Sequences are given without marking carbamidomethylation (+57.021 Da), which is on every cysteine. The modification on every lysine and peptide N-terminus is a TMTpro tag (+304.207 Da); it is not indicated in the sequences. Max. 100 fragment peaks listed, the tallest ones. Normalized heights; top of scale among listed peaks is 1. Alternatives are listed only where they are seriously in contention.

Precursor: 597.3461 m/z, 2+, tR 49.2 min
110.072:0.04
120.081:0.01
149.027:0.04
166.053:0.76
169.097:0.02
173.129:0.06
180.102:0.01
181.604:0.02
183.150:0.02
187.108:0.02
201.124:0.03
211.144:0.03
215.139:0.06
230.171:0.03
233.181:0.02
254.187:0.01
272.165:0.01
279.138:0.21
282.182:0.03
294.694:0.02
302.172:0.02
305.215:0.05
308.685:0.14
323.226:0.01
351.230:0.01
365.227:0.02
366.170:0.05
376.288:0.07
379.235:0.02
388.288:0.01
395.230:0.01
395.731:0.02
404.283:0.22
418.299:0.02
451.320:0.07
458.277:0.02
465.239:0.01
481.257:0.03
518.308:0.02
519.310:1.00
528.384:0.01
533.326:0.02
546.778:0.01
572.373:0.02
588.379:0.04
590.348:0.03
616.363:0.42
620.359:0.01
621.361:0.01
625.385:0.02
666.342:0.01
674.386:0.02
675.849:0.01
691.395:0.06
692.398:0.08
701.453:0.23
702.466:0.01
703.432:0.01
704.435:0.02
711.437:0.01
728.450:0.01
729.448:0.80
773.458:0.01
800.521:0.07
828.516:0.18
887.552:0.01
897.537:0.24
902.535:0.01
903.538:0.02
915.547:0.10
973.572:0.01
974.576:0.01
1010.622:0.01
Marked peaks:
ion	m/z
y1 +M(+15.99)	166.053
y2 +L	279.138
y3 +S	366.170
y4 +V	465.239
b1 +V	404.283
b2 +D	519.310
b3 +P	616.363
b4 +L	729.448
b5 +V	828.516
b6 +S	915.547
y2-64	215.139
y3-64	302.172
b4-18	711.437
b6-18	897.537
b7-18	1010.622
a1	376.288
a4	701.453
a5	800.521
a6	887.552
int(VS-18)	169.097
int(SL-28)	173.129
int(PL-28)	183.150
int(VS)	187.108
int(SL)	201.124
int(PL)	211.144
intact tag	305.215
Best candidate: VDPLVSLM(+15.99)
Certainty: secure
PTMs: oxidation on M8 | Molecular formula: C47[13C]7H93N9[15N]2O16S | Theoretical neutral mass: 1192.6698 Da | Precursor error: +6.6 ppm | Bonds covered: 7 of 7 | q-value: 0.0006 | Source protein: 26S proteasome regulatory subunit 8 (Psmc5, P62196) | Location: 131-138 | Peptide ends: one end was not made by the enzyme | Stretches of unproven order: none

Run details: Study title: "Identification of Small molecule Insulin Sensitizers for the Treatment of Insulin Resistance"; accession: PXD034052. The biological source of the sample is Mus musculus. Recorded for this sample: multiplex: pooled TMTpro-16plex channels of mixed experimental conditions. The digesting enzyme was trypsin. Mass spectrometer: Orbitrap Eclipse. Fragmentation method: HCD.